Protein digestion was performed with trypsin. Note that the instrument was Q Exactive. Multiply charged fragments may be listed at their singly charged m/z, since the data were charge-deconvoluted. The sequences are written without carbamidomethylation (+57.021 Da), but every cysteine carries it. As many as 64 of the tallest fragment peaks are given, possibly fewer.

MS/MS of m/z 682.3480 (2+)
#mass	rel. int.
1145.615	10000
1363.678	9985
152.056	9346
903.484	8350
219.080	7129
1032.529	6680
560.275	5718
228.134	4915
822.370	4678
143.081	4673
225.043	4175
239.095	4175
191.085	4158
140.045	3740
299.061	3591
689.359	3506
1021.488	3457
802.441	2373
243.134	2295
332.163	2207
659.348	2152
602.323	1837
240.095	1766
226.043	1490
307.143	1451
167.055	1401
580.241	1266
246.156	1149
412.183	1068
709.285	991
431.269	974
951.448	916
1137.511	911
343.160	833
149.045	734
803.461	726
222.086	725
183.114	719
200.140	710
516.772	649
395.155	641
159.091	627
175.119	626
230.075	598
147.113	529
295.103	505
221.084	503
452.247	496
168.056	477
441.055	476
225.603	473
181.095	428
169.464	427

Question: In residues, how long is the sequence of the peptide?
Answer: It has 11 residues.

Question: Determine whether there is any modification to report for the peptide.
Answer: Negative.

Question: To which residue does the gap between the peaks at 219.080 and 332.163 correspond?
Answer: The step is 113.083; leucine or isoleucine (L/I) has residue mass 113.084 and matches it.

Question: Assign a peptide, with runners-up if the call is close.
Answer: SMLETLEEQRK
Assignment confidence: 99%

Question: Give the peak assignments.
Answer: 147.11 = y1 | 431.27 = y3 | 689.36 = y5 | 802.44 = y6 | 903.48 = y7 | 452.25 = y7^2+ | 1032.53 = y8 | 516.77 = y8^2+ | 1145.62 = y9 | 219.08 = b2 | 332.16 = b3 | 191.09 = a2 | 1363.68 = precursor

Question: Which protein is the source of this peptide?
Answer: Putative rRNA methyltransferase (CELE_H06I04.3, Q9N5N9), residues 319 to 329.

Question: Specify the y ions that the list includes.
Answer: y1, y3, y5, y6, y7, y8 and y9.

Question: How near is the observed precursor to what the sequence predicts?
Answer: The error is +0.1 ppm relative to the theoretical m/z of 682.3479.